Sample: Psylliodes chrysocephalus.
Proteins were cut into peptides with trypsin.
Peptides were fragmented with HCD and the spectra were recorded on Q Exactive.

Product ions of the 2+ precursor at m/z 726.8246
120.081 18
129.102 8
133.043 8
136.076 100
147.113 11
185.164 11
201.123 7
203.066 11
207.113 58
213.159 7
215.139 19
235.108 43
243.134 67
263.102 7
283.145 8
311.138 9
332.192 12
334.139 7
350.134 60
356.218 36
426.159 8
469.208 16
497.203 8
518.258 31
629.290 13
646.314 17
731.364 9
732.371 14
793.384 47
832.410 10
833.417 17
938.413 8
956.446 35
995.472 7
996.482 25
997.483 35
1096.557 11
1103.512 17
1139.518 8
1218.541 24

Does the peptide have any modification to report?
No, none to report.

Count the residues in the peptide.
A total of 12 residues.

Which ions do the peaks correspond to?
147.11 -> y1 +K, 332.19 -> y3 +NA, 518.26 -> y5 +GE, 646.31 -> y6 +Q, 793.38 -> y7 +F, 956.45 -> y8 +Y, 1103.51 -> y9 +F, 1218.54 -> y10 +D, 235.11 -> b2 +YA, 350.13 -> b3 +D, 497.20 -> b4 +F, 129.10 -> y1-H2O, 201.12 -> y2-NH3, 629.29 -> y6-NH3, 207.11 -> a2, 469.21 -> a4, 263.10 -> int DF, 283.15 -> int FY-CO, 311.14 -> int FY, 334.14 -> int ADF, 120.08 -> Imm-F, 136.08 -> Imm-Y

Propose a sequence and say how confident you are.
{"YADFYFQGENAK": "99%"}

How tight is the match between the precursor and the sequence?
We calculate m/z 726.8251, so the error is -0.8 ppm.

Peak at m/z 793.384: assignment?
The peak at m/z 793.384 is the ion y7, which here means the last 7 residues (FQGENAK), charge 1+.